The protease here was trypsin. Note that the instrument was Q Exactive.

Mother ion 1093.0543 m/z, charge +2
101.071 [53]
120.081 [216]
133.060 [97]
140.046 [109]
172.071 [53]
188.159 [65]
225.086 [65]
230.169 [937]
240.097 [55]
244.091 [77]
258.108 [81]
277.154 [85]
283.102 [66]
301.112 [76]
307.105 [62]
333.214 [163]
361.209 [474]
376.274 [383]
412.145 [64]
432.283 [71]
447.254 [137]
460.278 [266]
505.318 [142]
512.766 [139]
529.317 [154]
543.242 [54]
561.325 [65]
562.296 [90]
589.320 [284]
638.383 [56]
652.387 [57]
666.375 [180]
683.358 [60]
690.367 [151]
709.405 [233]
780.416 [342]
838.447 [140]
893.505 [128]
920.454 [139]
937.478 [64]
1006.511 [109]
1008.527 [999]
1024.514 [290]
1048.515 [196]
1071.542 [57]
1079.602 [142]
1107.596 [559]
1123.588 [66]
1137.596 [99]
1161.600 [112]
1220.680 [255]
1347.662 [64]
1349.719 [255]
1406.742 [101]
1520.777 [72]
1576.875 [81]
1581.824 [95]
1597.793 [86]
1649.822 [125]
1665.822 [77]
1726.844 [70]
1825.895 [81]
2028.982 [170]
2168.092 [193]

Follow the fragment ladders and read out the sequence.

With m/z 1093.0543 and charge 2+, the precursor has a neutral mass of 2184.094 Da.

y ladder (C-terminus first), start = water + proton (19.018):
y1 376.274: +357.256 = K(+229.16)
y2 505.318: +129.044 = E
y3 652.387: +147.069 = F
y4 709.405: +57.018 = G
y5 838.447: +129.042 = E
y 1024.514: +186.067 = perhaps W, or A + D, or E + G (order unknown)
y 1137.596: +113.082 = L/I
From the end of the y ladder to the whole peptide (MH+): 1047.51 = a stretch of undetermined residues

b series, read from the N-terminus, starting from a proton (1.007):
b1 361.209: +360.202 = M with the terminal +229.16
b2 460.278: +99.069 = V
b3 589.320: +129.042 = E
b4 690.367: +101.047 = T
b6 920.454: +230.087 = perhaps E + T (order unknown)
b7 1048.515: +128.061 = Q
b8 1161.600: +113.085 = L/I
b 1347.662: +186.062 = perhaps W, or A + D, or E + G (order unknown)

Sequence with mass gaps: [+229.1629]-MVET{230.087}QL{186.062}EGFEK[+229.1629]. Any L could be I.

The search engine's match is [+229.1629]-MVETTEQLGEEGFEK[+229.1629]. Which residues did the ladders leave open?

230.087 = TE (calculated 230.090)
186.062 = GE (calculated 186.064)
Whole peptide: calculated 2184.103 Da, measured 2184.094.

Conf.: very high
Fragment matches:
- 230.169: tag ion
- 361.209: b1
- 376.274: y1
- 1024.514: y7
- 589.320: b3
- 460.278: b2
- 709.405: y4
- 120.081: immonium F
- 1048.515: b7
- 333.214: a1
- 690.367: b4
- 505.318: y2
- 838.447: y5
- 920.454: b6
- 1161.600: b8
- 1137.596: y8
- 432.283: a2
- 561.325: a3
- 1347.662: b10
- 652.387: y3
- 101.071: immonium Q